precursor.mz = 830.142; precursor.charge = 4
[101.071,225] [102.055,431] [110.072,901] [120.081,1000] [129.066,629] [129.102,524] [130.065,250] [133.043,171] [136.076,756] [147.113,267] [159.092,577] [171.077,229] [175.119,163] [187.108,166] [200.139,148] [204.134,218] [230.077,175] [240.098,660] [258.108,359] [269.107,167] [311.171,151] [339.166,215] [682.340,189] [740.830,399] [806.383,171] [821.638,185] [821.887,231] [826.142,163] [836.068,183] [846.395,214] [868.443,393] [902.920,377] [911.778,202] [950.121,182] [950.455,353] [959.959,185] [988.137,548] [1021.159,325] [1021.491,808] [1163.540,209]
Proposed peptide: HMEENILFHAEEPLNLEGC(+57.02)SVSVAAEYTK
Probability correct: 90%
Modifications: carbamidomethylation on C19
Elemental formula: C144H221N37O49S2
Monoisotopic mass: 3316.5380 Da
Share of listed intensity explained: 43%
Cleavages seen: 6 of 28
Peak assignments: imm E (102.055), imm H (110.072), imm F (120.081), y1-18 (129.102), imm C(cam) (133.043), imm Y (136.076), y1 (147.113), b2 (269.107), y6 (682.340), b12^2+ (740.830), y8 (868.443), b15^2+ (902.920), b16-18^2+ (950.455)

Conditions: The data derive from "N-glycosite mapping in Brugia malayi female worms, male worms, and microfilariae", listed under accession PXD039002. Taxon: Brugia malayi. Conditions of this sample: material: whole worms; time: adult male; treatment: PNGase F deglycosylation in 18O water; extract: total tryptic peptides (no enrichment). The sample was digested using trypsin. The instrument in this experiment was Q Exactive.